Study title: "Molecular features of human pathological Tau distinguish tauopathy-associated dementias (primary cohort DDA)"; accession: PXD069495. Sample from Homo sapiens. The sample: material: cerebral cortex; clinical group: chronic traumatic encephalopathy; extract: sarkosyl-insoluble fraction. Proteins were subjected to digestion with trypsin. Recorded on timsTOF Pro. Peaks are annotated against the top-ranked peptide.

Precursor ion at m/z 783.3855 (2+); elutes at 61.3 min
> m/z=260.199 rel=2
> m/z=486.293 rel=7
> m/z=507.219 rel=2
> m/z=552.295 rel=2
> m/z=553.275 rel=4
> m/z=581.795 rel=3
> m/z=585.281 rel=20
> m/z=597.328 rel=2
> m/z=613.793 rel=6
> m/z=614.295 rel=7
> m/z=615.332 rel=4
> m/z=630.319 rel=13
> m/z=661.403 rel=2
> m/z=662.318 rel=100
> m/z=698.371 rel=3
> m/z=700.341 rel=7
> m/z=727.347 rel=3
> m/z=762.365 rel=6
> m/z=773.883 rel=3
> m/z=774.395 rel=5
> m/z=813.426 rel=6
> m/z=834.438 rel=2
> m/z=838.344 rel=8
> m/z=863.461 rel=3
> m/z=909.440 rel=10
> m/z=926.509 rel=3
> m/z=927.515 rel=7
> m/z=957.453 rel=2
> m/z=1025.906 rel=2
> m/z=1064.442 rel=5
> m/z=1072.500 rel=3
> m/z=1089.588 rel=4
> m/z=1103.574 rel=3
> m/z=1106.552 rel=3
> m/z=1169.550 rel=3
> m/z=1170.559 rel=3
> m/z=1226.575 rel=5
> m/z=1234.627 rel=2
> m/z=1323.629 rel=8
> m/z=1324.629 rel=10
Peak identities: 260.199 -> y2 +IK, 486.293 -> y4 +PE, 615.332 -> y5 +E, 762.365 -> y6 +M(+15.99), 909.440 -> y7 +F, 1072.500 -> y8 +Y, 1169.550 -> y9 +P, 585.281 -> y9++, 1226.575 -> y10 +G, 613.793 -> y10++, 1323.629 -> y11 +P, 662.318 -> y11++, 597.328 -> y5-H2O, 698.371 -> y6-CH4SO, 581.795 -> y10-CH4SO++, 630.319 -> y11-CH4SO++, 614.295 -> y10++ isotope, 1170.559 -> y9 isotope, 1324.629 -> y11 isotope
Sequences that fit:
1. IEPGPYFM(+15.99)EPEIK (almost certain)
Monoisotopic mass: 1564.7483 Da
Explained intensity: 73%
Organism: Homo sapiens
Measured neutral mass: 1564.756 Da